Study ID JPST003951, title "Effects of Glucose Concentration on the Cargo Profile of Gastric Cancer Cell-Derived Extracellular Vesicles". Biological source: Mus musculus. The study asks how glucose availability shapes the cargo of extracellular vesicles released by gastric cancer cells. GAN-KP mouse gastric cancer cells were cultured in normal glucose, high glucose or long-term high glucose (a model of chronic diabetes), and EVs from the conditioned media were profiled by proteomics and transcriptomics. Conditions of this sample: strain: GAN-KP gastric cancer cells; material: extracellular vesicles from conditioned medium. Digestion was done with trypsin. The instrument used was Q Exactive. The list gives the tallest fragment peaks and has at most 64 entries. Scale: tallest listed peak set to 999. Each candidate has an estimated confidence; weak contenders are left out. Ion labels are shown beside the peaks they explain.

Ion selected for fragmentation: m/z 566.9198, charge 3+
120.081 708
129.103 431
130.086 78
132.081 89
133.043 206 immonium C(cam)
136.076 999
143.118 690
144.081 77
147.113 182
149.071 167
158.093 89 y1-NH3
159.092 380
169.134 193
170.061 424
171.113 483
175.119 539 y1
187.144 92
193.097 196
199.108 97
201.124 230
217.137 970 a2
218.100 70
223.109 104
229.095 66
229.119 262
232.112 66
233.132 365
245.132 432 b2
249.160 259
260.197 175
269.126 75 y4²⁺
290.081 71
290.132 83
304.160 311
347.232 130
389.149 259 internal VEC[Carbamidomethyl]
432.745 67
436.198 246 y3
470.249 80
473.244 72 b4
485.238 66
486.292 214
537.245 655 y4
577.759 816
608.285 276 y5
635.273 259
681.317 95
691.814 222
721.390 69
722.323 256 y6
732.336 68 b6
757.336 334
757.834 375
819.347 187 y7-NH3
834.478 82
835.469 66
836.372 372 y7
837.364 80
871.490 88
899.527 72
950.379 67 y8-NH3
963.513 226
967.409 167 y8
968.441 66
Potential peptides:
#1 MIVEC[Carbamidomethyl]VMNNATC[Carbamidomethyl]TR | 99%
Modifications: carbamidomethylation on C5 and carbamidomethylation on C12
Monoisotopic mass: 1697.7358 Da
Bond coverage: 9 of 13
Taxon: Mus musculus
Observed mass: 1697.738 Da
Stretches of unproven order: M1-I2, V3-E4, C5-V6, C12-T13